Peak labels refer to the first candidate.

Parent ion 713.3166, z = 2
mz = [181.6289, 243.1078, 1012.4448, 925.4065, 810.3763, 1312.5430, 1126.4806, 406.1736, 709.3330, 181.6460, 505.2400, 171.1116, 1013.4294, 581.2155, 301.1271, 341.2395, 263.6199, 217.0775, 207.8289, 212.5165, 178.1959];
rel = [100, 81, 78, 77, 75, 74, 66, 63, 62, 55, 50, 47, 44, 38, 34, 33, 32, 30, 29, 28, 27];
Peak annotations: 243.11 is y2 +HS, 406.17 is y3 +Y, 505.24 is y4 +V, 709.33 is y6 +GF, 810.38 is y7 +T, 925.41 is y8 +D, 1012.44 is y9 +S, 1126.48 is y10 +N, 1312.54 is y12 +GE, 171.11 is b2 +LG, 301.13 is internal YH
Ranking: {"LGENSDTGFVYHS": "99%"}
Modifications: none
Formula: C62H88N16O23
Monoisotopic mass: 1424.6208 Da
Precursor error: -1.5 ppm
Share of listed intensity explained: 63%
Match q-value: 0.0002
Protein: Vacuolar cation-transporting ATPase YPK9 (YPK9, Q12697)
Location: 199-211
Measured neutral mass: 1424.619 Da
Stretches of unproven order: G8-F9, H12-S13

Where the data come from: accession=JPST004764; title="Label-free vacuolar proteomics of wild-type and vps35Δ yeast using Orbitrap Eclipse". The origin of the sample is Saccharomyces cerevisiae. The study asks which proteins, especially retromer cargoes, accumulate in the vacuole when the retromer subunit Vps35 is missing. Vacuoles were isolated from wild-type and vps35 deletion budding yeast grown to stationary phase and compared by label-free proteomics. The sample: strain: BY4741; material: isolated vacuoles; genotype: wild type; time: stationary phase. Digestion enzyme: trypsin. Acquisition: HCD on Orbitrap Eclipse.